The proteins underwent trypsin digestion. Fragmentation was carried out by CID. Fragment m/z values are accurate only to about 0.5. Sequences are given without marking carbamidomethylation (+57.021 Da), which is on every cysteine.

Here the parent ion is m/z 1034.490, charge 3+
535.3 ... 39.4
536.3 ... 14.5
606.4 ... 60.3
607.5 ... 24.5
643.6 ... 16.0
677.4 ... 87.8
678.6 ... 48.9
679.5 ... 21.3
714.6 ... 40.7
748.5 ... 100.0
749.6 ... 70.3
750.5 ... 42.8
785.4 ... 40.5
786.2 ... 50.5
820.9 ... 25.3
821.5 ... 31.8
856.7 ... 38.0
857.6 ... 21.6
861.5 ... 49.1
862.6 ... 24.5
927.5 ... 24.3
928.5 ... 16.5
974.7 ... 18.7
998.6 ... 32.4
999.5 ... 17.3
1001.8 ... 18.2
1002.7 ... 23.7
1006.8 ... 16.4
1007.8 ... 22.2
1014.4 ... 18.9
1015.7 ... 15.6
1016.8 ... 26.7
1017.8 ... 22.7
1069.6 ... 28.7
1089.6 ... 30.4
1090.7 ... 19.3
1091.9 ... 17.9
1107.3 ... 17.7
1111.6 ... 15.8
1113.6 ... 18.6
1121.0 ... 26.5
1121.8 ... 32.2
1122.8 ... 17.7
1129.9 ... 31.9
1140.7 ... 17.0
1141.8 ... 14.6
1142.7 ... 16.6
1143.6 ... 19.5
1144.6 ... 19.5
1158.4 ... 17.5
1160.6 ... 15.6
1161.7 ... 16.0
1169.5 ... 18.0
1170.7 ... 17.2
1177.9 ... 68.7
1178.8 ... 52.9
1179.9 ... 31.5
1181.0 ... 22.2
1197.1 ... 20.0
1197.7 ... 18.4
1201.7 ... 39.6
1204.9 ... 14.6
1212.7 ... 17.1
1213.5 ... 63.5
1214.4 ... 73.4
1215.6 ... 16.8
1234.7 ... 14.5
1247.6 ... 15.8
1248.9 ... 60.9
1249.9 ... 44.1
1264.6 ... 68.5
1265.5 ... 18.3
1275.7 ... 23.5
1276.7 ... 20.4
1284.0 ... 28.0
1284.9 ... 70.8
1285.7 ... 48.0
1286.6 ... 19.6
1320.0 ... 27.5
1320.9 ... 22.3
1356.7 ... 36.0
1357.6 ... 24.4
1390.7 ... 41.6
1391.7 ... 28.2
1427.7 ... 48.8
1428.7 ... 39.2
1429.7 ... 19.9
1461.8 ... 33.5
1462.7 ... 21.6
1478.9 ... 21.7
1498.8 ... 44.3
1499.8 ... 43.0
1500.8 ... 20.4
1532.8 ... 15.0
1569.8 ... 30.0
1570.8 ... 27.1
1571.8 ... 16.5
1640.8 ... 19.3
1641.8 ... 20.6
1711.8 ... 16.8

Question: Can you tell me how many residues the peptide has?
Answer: The peptide has 32 residues.

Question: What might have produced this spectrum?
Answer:
* QMVQAEQAQEAAAAAAAADDADLLAAAAEGMK, 0.98

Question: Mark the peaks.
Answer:
* 535.3 = y5+
* 536.3 = y5+ 13C
* 606.4 = y6+
* 607.5 = y6+ 13C
* 677.4 = y7+
* 678.6 = y7+ 13C
* 748.5 = y8+
* 785.4 = b16++
* 820.9 = b17++
* 856.7 = b18++
* 861.5 = y9+
* 862.6 = y9+ 13C
* 974.7 = y10+
* 1014.4 = b9+
* 1089.6 = y11+
* 1090.7 = y11+ 13C
* 1121.0 = b23++
* 1142.7 = y12-H2O+
* 1143.6 = b10+
* 1160.6 = y12+
* 1177.9 = b24++
* 1213.5 = b25++
* 1248.9 = b26++
* 1275.7 = y13+
* 1276.7 = y13+ 13C
* 1320.0 = b28++
* 1356.7 = b13+
* 1357.6 = b13+ 13C
* 1390.7 = y14+
* 1391.7 = y14+ 13C
* 1427.7 = b14+
* 1428.7 = b14+ 13C
* 1461.8 = y15+
* 1462.7 = y15+ 13C
* 1498.8 = b15+
* 1499.8 = b15+ 13C
* 1532.8 = y16+
* 1569.8 = b16+
* 1570.8 = b16+ 13C
* 1640.8 = b17+
* 1641.8 = b17+ 13C
* 1711.8 = b18+

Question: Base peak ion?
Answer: The peak at m/z 748.5 is y8+: the last 8 residues (AAAAEGMK), charge 1+.

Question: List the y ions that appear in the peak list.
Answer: y5, y6, y7, y8, y9, y10, y11, y12, y13, y14, y15 and y16.